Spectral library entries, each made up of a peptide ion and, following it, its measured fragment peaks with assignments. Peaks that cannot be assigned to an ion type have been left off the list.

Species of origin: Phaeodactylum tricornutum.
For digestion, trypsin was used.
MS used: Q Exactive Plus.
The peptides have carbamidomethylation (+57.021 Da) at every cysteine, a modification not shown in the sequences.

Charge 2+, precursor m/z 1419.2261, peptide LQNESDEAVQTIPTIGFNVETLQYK
242.150[7] [b2]
244.092[5] [int. NE]
310.175[5] [y2]
316.113[4] [int. DEA]
356.191[4] [b3]
372.150[4] [int. QNE]
420.224[4] [y3-H2O]
421.208[4] [y3-NH3]
438.233[8] [y3]
446.150[5] [int. NESD]
551.318[5] [y4]
652.367[13] [y5]
687.294[5] [b6]
781.416[9] [y6]
798.324[5] [b7-H2O]
799.317[4] [b7-NH3]
816.336[5] [b7]
870.343[7] [b8-NH3]
880.470[5] [y7]
887.373[9] [b8]
969.420[7] [b9-NH3]
986.443[11] [b9]
994.521[8] [y8]
1141.587[5] [y9]
1197.543[7] [b11-H2O]
1198.604[29] [y10]
1215.548[4] [b11]
1310.623[6] [b12-H2O]
1311.679[8] [y11]
1412.738[4] [y12]
1413.737[5] [y12 13C]
1491.784[6] [y13-H2O]
1492.775[10] [y13-NH3]
1509.792[100] [y13]
1622.877[11] [y14]
1723.922[10] [y15]
1834.968[10] [y16-NH3]
1851.966[7] [y16]
1951.065[7] [y17]
Confidence: strong, 90%

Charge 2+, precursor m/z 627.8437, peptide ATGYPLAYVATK
129.102[21] [y1-H2O]
130.086[6] [y1-NH3]
136.075[100] [imm(Y)]
143.117[14] [int. VA-CO]
145.097[40] [a2]
147.112[15] [y1]
155.081[23] [b2-H2O]
159.076[5] [int. TG]
171.112[7] [int. VA]
173.091[51] [b2]
183.149[24] [int. PL-CO]
211.143[18] [int. PL]
212.102[82] [b3-H2O]
230.113[15] [b3]
235.105[5] [int. AY]
248.159[10] [y2]
263.138[6] [int. YV]
282.180[29] [int. PLA]
319.196[18] [y3]
334.174[7] [int. AYV]
418.263[19] [y4]
431.754[34] [y8++]
445.243[28] [int. YPLA]
544.310[19] [int. PLAYV]
581.327[17] [y5]
615.348[13] [int. PLAYVA]
652.364[29] [y6]
765.448[14] [y7]
844.491[6] [y8-H2O]
862.499[92] [y8]
1082.586[10] [y10]
Confidence: strong, 90%

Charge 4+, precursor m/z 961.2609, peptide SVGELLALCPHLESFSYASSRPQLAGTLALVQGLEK
276.155[20] [y2]
298.210[19] [int. LLA]
300.154[55] [int. GEL]
355.160[25] [b4-H2O]
373.170[30] [b4]
389.238[11] [y3]
413.237[11] [int. GELL]
446.259[38] [y4]
468.242[30] [b5-H2O]
486.252[17] [b5]
557.293[17] [y5-NH3]
574.319[18] [y5]
581.328[15] [b6-H2O]
652.362[5] [b7-H2O]
673.388[23] [y6]
786.469[18] [y7]
857.507[12] [y8]
934.519[11] [y18++]
967.190[31] [y27+++]
970.049[14] [y19++]
1020.527[14] [y28+++]
1051.586[9] [y20++]
1058.218[11] [y29+++]
1058.553[31] [y29+++ 13C]
1081.900[38] [y30+++]
1095.096[14] [y21++]
1095.598[24] [y21++ 13C]
1119.596[36] [y31+++]
1157.295[19] [y32+++]
1168.618[12] [y22++]
1212.148[24] [y23++]
1219.306[20] [y34+++]
1276.676[45] [y24++]
1333.222[27] [y25++]
1392.730[5] [y26-H2O++]
1401.732[19] [y26++]
1450.263[46] [y27++]
1450.765[100] [y27++ 13C]
1530.276[12] [y28++]
Confidence: very strong, 99%

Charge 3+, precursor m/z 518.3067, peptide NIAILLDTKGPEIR
157.133[28] [int. IA-CO]
175.118[15] [y1]
185.127[33] [int. IA]
199.179[18] [int. IL-CO]
200.138[100] [a2]
201.122[3] [int. LD-CO]
209.127[3] [y3++]
211.107[3] [b2-NH3]
212.137[3] [int. TK-H2O]
217.080[3] [int. DT]
227.174[12] [int. IL]
228.133[23] [b2]
229.117[3] [int. LD]
230.149[7] [int. TK]
271.174[3] [a3]
282.143[3] [b3-NH3]
288.201[27] [y2]
298.211[19] [int. IAI]
299.170[11] [b3]
342.200[8] [int. LLD]
350.208[5] [y6++]
400.732[10] [y7++]
443.247[3] [int. LLDT]
458.247[8] [y8++]
497.266[2] [y4-NH3]
514.297[12] [y4]
514.787[10] [y9++]
554.287[4] [y5-NH3]
571.319[65] [y5]
627.871[4] [y11++]
663.390[7] [y12++]
699.411[14] [y6]
800.457[24] [y7]
897.473[4] [y8-H2O]
898.462[3] [y8-NH3]
915.484[34] [y8]
1028.568[22] [y9]
1141.651[12] [y10]
Confidence: very strong, 99%